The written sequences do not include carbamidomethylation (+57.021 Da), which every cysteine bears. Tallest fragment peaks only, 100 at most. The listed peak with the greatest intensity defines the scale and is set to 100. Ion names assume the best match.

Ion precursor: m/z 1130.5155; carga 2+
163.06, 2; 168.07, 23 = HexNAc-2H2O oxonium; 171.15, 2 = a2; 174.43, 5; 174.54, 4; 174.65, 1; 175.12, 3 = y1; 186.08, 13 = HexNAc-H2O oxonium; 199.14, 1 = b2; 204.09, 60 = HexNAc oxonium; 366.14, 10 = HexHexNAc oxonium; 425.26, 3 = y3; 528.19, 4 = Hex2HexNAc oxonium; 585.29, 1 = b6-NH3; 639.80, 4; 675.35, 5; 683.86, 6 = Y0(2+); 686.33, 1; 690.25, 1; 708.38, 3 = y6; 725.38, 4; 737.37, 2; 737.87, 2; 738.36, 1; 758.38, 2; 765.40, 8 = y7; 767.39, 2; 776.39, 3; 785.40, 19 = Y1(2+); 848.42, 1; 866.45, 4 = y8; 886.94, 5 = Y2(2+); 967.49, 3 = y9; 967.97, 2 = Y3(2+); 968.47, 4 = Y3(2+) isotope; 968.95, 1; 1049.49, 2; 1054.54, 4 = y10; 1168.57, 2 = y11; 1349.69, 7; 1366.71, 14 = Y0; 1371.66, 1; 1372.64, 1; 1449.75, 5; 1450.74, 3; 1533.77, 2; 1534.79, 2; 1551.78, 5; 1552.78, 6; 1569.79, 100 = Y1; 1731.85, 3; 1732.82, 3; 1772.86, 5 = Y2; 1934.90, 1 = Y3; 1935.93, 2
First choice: VVN[+892.3172]STTGPGEHLR at M+1, 0.90
Modified residues: an N-glycan of composition HexNAc2Hex3 on N3
Elemental formula: C91H151N21O45
Bonds covered: 8 of 12
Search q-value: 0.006
Species: Mus musculus
Observed mass: 2259.016 Da (M+1 peak)

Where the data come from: Species: Mus musculus. Cleaved with trypsin. Spectra from Orbitrap Exploris 480, fragmentation method HCD.